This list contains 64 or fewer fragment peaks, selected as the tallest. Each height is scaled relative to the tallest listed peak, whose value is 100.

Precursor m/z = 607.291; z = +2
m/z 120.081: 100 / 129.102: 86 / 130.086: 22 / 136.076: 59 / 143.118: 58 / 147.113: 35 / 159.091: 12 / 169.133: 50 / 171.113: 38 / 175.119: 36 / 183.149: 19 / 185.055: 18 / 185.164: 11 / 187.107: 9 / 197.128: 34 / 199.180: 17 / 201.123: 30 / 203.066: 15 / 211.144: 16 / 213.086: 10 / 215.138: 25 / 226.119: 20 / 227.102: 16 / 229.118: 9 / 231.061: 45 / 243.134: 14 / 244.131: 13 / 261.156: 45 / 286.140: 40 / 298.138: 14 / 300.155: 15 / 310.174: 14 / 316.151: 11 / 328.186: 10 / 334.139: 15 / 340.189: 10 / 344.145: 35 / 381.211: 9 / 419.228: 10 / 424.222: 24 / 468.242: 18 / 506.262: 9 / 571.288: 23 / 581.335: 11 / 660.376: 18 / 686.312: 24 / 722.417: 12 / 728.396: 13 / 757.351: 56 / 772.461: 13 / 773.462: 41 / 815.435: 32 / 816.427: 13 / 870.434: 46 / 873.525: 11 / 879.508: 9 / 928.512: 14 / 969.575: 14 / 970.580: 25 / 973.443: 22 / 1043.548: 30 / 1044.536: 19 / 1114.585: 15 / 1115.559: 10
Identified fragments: 147.113: y(1) +K, 261.156: y(2) +N, 424.222: y(3) +Y, 571.288: y(4) +F, 686.312: y(5) +D, 757.351: y(6) +A, 870.434: y(7) +L, 231.061: b(2) +DD, 344.145: b(3) +I, 129.102: y(1)-18, 130.086: y(1)-17, 244.131: y(2)-17, 203.066: a(2), 316.151: a(3), 300.155: internal LAD, 334.139: internal ADF, 120.081: F immonium, 136.076: Y immonium
Matches: {"DDILADFYNK": "99%"}
Mods: none | Calculated monoisotopic mass: 1212.5663 Da | Intensity explained: 43% | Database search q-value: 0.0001 | Neutral mass: 1212.567 Da | Residues the ladder does not order: none

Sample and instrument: Sample source (organism): Arabidopsis thaliana. The digesting enzyme was trypsin. Spectra were acquired by HCD fragmentation; the instrument was Orbitrap Exploris 480.